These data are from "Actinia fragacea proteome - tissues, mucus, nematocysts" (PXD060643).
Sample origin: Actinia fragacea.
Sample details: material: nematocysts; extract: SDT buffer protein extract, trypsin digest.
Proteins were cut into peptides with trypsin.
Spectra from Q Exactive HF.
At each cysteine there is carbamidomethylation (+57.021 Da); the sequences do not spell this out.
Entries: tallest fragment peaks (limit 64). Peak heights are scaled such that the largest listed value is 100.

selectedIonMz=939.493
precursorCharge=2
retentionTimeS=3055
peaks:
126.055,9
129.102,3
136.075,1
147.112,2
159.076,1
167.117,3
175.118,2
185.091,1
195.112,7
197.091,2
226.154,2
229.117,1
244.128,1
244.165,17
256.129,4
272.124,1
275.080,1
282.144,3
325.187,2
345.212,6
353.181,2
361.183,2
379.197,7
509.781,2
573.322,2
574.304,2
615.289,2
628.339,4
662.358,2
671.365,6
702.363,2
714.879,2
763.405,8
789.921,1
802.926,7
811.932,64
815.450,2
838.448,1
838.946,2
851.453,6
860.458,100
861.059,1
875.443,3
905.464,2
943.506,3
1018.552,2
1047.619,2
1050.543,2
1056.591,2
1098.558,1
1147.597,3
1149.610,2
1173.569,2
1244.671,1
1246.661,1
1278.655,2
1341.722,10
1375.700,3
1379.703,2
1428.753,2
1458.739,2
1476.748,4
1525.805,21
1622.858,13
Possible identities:
1. SAPPPSPSTLQIEVETPK, 0.99
Modified residues: none
Chemical formula: C83H136N20O29
Monoisotopic mass: 1876.9782 Da
Share of listed intensity explained: 83%
Backbone bonds with an ion: 14 of 17
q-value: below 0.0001
Source protein: Myoferlin-like isoform X1 (LOC116291256, A0A6P8HCV5)
Location: 1422-1439
Measured neutral mass: 1876.971 Da
Order not shown by the fragments: S1-A2, S8-T9, V14-E15
Peak annotations: {"129.102": "y1-H2O", "147.112": "y1", "159.076": "b2", "167.117": "PP-CO internal", "185.091": "PS internal", "195.112": "PP internal", "226.154": "y2-H2O", "229.117": "EV internal", "244.165": "y2", "256.129": "b3", "272.124": "SPS internal", "282.144": "PPS internal", "325.187": "a4", "345.212": "y3", "353.181": "b4", "379.197": "PPPS internal", "573.322": "y5", "662.358": "y12-H2O^2", "671.365": "y12^2", "702.363": "y6", "714.879": "y13^2", "763.405": "y14^2", "802.926": "y15-H2O^2", "811.932": "y15^2", "815.450": "y7", "851.453": "y16-H2O^2", "860.458": "y16^2", "943.506": "y8", "1056.591": "y9", "1244.671": "y11", "1341.722": "y12", "1428.753": "y13", "1525.805": "y14", "1622.858": "y15"}